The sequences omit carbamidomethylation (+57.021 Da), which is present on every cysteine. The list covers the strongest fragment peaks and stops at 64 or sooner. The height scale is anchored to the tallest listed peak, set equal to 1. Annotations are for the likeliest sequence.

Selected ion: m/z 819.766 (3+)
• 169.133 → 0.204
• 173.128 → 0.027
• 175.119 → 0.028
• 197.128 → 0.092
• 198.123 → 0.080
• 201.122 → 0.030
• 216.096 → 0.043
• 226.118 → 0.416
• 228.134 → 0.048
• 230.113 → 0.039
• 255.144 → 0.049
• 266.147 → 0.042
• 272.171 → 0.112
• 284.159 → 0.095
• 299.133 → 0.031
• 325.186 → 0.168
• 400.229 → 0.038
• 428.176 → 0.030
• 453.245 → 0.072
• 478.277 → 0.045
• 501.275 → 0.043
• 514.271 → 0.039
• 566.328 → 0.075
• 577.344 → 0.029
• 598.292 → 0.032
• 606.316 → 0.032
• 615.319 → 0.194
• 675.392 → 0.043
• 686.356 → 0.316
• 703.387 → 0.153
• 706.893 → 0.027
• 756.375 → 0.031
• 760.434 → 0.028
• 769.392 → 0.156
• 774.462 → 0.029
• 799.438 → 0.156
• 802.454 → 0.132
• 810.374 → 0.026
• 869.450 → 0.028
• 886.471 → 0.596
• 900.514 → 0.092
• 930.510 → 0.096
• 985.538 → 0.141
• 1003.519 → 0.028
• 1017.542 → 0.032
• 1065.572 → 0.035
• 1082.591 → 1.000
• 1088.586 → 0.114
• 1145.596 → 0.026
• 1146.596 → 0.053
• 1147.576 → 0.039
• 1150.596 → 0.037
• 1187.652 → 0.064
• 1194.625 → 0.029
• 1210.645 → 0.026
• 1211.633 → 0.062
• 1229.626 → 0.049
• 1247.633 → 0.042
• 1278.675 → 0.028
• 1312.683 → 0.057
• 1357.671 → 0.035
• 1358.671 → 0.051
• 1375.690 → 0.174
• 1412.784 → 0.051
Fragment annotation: internal-PV-CO at 169.133, internal-SL-CO at 173.128, y1 at 175.119, internal-PV at 197.128, a2 at 198.123, internal-SL at 201.122, internal-QS at 216.096, b2 at 226.118, internal-QV at 228.134, internal-TQ at 230.113, y2-NH3 at 255.144, internal-PVS-H2O at 266.147, y2 at 272.171, internal-PVS at 284.159, b3 at 325.186, y3 at 400.229, b4 at 453.245, internal-VQLH at 478.277, y4 at 501.275, b5 at 566.328, y5-NH3 at 598.292, y5 at 615.319, a6 at 675.392, y6 at 686.356, b6 at 703.387, a7 at 774.462, y7 at 799.438, b7 at 802.454, y8-NH3 at 869.450, y8 at 886.471, b8 at 930.510, y9 at 985.538, b9 at 1017.542, y10-NH3 at 1065.572, y10 at 1082.591, b10 at 1146.596, y11 at 1210.645, b11-H2O at 1229.626, b11 at 1247.633, b12-H2O at 1357.671, b12-NH3 at 1358.671, b12 at 1375.690
Sequences that fit: {"PQVQLHVQSQ(deam)TQPVSLANTQPR": "toss-up", "PQVQLHVQSQTQ(deam)PVSLANTQPR": "toss-up"}
The doubt is over which residue is modified.
Protein: Zyxin (ZYX, Q15942)
Residues: 232-253
Neutral mass: 2456.276 Da

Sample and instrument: Species: Homo sapiens. Recorded for this sample: material: eutopic endometrial stromal cells; clinical group: control (no endometriosis); method: SILAC spike-in standard, Q Exactive LC-MS/MS. The protease here was trypsin. The spectra were recorded with HCD fragmentation.